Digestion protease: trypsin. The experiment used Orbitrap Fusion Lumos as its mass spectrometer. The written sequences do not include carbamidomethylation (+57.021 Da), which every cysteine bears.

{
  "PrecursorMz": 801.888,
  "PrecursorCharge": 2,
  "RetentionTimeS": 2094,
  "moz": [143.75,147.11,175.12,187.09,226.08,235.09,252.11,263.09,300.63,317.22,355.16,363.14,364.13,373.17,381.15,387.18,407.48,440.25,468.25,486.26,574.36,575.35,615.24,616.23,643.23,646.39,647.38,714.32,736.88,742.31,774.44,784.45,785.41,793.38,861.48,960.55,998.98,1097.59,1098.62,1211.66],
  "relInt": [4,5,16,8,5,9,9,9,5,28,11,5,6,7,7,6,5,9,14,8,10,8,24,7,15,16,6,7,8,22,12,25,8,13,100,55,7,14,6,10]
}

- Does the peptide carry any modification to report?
  None to report.

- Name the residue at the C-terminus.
  Arginine, R.

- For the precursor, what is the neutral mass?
  That works out to 1601.761 Da: (m/z − 1.00728) × 2.

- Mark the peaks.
  175.12 (y1); 235.09 (a2); 252.11 (internal-NH); 263.09 (b2); 363.14 (internal-ENH-18); 381.15 (internal-ENH); 575.35 (y5); 615.24 (a5); 643.23 (b5); 646.39 (y6); 742.31 (b6); 774.44 (y7); 793.38 (parent-17^2); 861.48 (y8); 960.55 (y9); 1097.59 (y10); 1211.66 (y11)

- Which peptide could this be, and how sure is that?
  MMENHVSQASVTIR
Confidence: firm
Also possible: -